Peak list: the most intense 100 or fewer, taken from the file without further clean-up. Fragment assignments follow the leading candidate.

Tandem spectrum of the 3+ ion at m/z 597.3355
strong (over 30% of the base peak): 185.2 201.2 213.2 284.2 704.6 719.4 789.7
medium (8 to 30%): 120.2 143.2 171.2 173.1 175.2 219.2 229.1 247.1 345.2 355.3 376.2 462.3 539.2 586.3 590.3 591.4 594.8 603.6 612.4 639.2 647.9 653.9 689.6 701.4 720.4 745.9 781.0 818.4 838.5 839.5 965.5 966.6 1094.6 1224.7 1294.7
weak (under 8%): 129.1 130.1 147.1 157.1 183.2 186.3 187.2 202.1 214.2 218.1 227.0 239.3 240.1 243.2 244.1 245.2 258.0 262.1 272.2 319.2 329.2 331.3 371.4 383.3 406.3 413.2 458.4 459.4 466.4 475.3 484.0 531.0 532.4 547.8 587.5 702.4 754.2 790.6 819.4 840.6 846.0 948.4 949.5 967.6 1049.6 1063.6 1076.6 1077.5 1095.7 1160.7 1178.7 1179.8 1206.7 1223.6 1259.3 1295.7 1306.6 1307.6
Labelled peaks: y1 at 175.2 | y3 at 345.2 | y3++ at 173.1 | y4 at 458.4 | y5 at 586.3 | y6 at 701.4 | y7 at 838.5 | y8++ at 484.0 | y9 at 1094.6 | y9++ at 547.8 | y10 at 1223.6 | y10++ at 612.4 | y11 at 1294.7 | y11++ at 647.9 | y12++ at 704.6 | y14++ at 789.7 | b2 at 213.2 | b3 at 284.2 | b4 at 383.3 | y1-H2O at 157.1 | y9-NH3 at 1077.5 | a2 at 185.2 | a4 at 355.3 | y6 isotope at 702.4 | y7 isotope at 839.5 | y9 isotope at 1095.7 | y11 isotope at 1295.7
Proposed peptide: LVAVIAEQQHDQLGLR (0.99)
PTMs: none
Theoretical neutral mass: 1788.9846 Da
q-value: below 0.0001
Taxon: Mycolicibacterium smegmatis
Observed mass: 1788.985 Da

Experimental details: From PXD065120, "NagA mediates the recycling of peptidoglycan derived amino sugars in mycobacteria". The sample was prepared from Mycolicibacterium smegmatis. Experimental condition: material: whole cells; medium: Middlebrook 7H9; time: mid-exponential phase (OD600 0.8); genotype: wild type. The digesting enzyme was trypsin. Instrument: Orbitrap Fusion. Fragment masses are of low resolution, good to about 0.5 m/z.